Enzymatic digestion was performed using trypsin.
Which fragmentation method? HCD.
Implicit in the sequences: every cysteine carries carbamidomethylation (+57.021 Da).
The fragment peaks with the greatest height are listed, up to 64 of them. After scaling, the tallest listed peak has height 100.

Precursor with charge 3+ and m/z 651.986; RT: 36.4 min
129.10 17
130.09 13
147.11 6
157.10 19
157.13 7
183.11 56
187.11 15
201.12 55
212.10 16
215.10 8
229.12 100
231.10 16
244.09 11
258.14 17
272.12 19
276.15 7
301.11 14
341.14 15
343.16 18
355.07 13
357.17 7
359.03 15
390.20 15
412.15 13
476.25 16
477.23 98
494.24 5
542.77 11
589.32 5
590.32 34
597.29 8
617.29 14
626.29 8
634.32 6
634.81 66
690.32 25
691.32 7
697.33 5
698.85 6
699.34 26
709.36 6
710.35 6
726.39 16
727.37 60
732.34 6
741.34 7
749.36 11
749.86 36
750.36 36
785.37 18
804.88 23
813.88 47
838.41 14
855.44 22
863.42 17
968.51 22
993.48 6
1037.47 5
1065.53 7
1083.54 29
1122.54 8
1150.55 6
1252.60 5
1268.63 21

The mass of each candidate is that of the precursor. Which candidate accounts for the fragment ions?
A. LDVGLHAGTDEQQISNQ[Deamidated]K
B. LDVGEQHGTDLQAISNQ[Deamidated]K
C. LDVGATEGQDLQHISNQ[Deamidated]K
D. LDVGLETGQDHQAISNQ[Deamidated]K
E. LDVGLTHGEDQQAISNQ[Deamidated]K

C (LDVGATEGQDLQHISNQ[Deamidated]K).

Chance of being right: 95%
Ions assigned:
* 129.10 = y1-H2O
* 130.09 = y1-NH3
* 147.11 = y1
* 157.10 = VG internal
* 187.11 = DV-CO internal
* 201.12 = a2
* 215.10 = DV internal
* 229.12 = b2
* 231.10 = TE internal
* 244.09 = QD internal
* 258.14 = y2-H2O
* 272.12 = DVG internal
* 276.15 = y2
* 301.11 = GQD internal
* 343.16 = DVGA internal
* 357.17 = QDL internal
* 390.20 = y3
* 476.25 = y8-NH3²⁺
* 477.23 = y4
* 494.24 = DLQH internal
* 590.32 = y5
* 597.29 = y10-H2O²⁺
* 626.29 = y11-NH3²⁺
* 634.81 = y11²⁺
* 690.32 = y12-H2O²⁺
* 699.34 = y12²⁺
* 709.36 = y6-H2O
* 710.35 = y6-NH3
* 727.37 = y6
* 741.34 = y13-NH3²⁺
* 749.86 = y13²⁺
* 785.37 = y14²⁺
* 804.88 = y15-H2O²⁺
* 813.88 = y15²⁺
* 838.41 = y7-NH3
* 855.44 = y7
* 863.42 = y16²⁺
* 968.51 = y8
* 1065.53 = y9-H2O
* 1083.54 = y9
* 1268.63 = y11